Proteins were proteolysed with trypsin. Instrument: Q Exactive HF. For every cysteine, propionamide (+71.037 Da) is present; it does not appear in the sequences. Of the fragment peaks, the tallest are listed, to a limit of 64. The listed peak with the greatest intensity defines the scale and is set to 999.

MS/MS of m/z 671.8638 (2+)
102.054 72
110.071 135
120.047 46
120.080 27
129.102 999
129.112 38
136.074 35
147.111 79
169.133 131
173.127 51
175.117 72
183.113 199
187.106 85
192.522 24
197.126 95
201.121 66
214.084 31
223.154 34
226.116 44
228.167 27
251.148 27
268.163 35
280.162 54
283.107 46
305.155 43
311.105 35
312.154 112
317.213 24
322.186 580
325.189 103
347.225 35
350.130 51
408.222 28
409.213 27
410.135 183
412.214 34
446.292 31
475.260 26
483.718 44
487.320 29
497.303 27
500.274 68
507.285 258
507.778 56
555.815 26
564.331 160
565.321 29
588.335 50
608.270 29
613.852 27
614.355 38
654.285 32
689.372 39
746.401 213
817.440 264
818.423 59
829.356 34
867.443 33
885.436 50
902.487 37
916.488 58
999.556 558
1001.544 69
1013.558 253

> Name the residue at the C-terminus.
K, that is, lysine.

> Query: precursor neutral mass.
Subtract 1.00728 from the m/z and multiply the result by 2: 1341.713 Da.

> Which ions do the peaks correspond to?
147.111 y1 +K | 317.213 y3 +GI | 487.320 y5 +VA | 689.372 y7 +SD | 746.401 y8 +G | 817.440 y9 +A | 916.488 y10 +V | 1013.558 y11 +P | 507.285 y11++ | 201.121 b2 +VT | 129.102 y1-H2O | 183.113 b2-H2O | 312.154 b3-H2O | 409.213 b4-H2O | 173.127 a2 | 268.163 PVA internal | 412.214 PVAGS internal | 102.054 imm E

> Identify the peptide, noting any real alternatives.
VTEPVAGSDVAGIK [confident]

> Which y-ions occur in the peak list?
y1, y3, y5, y7, y8, y9, y10 and y11.

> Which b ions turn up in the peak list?
b2.